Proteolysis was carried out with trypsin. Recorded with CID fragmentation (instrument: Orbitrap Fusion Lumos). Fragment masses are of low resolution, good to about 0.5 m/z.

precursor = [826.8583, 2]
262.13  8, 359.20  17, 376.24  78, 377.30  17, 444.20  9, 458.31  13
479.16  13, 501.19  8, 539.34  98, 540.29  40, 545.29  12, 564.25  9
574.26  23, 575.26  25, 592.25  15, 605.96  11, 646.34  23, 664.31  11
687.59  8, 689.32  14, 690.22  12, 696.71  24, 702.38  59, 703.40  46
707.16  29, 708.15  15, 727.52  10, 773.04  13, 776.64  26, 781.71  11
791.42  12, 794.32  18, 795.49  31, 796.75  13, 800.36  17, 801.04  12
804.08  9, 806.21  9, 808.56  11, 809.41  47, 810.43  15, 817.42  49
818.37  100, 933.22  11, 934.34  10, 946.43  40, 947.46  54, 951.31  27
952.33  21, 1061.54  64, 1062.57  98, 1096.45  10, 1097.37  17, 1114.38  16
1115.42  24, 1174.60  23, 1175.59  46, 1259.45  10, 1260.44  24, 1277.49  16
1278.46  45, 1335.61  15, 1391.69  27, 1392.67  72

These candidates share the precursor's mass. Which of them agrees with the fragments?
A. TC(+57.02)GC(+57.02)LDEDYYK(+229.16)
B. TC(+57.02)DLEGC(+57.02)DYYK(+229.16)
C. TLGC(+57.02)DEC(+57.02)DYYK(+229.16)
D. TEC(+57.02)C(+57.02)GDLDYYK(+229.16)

TC(+57.02)GC(+57.02)LDEDYYK(+229.16), choice A. Ion types: b and y; matched: 17 for A, 12 for B, 8 for C and 8 for D.

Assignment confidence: almost certain
Fragment assignments:
ion	m/z
y(1)	376.24
y(2)	539.34
y(3)	702.38
y(4)	817.42
y(5)	946.43
y(6)	1061.54
y(7)	1174.60
y(9)	1391.69
b(2)	262.13
b(4)	479.16
b(5)	592.25
b(6)	707.16
b(8)	951.31
b(9)	1114.38
b(10)	1277.49
y(1)-NH3	359.20
y(4)-NH3	800.36
b(5)-H2O	574.26
b(6)-H2O	689.32
b(8)-H2O	933.22
b(9)-H2O	1096.45
b(10)-H2O	1259.45
a(5)	564.25
y(1) isotope	377.30
y(2) isotope	540.29
b(6) isotope	708.15
b(8) isotope	952.33